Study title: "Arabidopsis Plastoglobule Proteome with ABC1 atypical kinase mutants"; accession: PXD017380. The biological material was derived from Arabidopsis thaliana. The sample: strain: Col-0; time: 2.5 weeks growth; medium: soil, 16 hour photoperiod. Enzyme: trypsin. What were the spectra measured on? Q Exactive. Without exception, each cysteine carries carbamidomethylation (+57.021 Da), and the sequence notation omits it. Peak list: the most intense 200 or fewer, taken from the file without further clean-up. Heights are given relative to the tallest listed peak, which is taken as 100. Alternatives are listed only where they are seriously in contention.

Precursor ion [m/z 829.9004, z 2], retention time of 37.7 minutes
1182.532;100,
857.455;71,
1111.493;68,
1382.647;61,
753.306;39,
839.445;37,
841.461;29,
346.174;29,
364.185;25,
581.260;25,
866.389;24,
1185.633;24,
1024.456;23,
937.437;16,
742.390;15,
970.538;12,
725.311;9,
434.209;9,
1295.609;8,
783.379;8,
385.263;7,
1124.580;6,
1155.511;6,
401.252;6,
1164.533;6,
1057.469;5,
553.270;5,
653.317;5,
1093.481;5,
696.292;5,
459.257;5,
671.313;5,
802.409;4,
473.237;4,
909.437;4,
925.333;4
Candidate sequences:
  LYSIASSAIGDFGDS[Formyl]K | 0.85
Calculated mass: 1657.7835 Da
Bonds covered: 10 of 15
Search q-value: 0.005
Residues the ladder does not order: L1-Y2, F12-K16
Ions assigned: y5 581.260 | y6 696.292 | y7 753.306 | y8 866.389 | y9 937.437 | y10 1024.456 | y11 1111.493 | y12 1182.532 | y13 1295.609 | y14 1382.647 | b3 364.185 | y11-H2O 1093.481 | y12-H2O 1164.533 | b3-H2O 346.174 | b4-H2O 459.257